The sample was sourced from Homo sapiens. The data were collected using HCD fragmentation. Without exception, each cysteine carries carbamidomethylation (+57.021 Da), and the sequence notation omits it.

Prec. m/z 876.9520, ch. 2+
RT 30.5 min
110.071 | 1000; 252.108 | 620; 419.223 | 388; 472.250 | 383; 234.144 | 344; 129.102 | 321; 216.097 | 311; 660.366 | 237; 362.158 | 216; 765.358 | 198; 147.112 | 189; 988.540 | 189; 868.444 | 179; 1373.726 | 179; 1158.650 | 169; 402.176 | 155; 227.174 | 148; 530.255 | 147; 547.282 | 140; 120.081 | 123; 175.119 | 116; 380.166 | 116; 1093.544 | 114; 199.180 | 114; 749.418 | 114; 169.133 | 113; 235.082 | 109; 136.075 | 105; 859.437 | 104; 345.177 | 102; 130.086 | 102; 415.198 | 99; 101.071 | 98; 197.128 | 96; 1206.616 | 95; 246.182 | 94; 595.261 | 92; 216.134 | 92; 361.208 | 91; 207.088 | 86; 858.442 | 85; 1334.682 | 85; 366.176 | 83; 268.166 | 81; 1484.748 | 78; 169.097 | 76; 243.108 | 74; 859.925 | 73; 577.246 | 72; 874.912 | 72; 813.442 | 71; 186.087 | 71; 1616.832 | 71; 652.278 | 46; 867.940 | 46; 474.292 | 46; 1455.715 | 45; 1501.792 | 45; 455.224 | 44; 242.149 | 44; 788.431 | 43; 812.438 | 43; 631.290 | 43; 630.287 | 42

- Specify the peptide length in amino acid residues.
  The peptide has 16 residues.

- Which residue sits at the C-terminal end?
  K, lysine.

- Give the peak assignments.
  147.112 is y1, 234.144 is y2, 419.223 is y4, 547.282 is y5, 660.366 is y6, 788.431 is y7, 988.540 is y9, 1158.650 is y11, 1373.726 is y13, 1501.792 is y14, 252.108 is b2, 380.166 is b3, 595.261 is b5, 652.278 is b6, 765.358 is b7, 1093.544 is b10, 1206.616 is b11, 1334.682 is b12, 129.102 is y1-H2O, 130.086 is y1-NH3, 216.134 is y2-H2O, 345.177 is y3-NH3, 530.255 is y5-NH3, 235.082 is b2-NH3, 362.158 is b3-H2O, 577.246 is b5-H2O, 867.940 is prec-H2O²⁺, 868.444 is prec-NH3²⁺, 186.087 is int. QG, 199.180 is int. LL-CO, 216.097 is int. QS, 227.174 is int. LL, 242.149 is int. QL, 243.108 is int. NQ, 101.071 is Imm-Q, 110.071 is Imm-H

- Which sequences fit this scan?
  1) HNQSQGLLSQLQGQSK (0.99)

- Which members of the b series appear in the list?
  b2, b3, b5, b6, b7, b10, b11 and b12.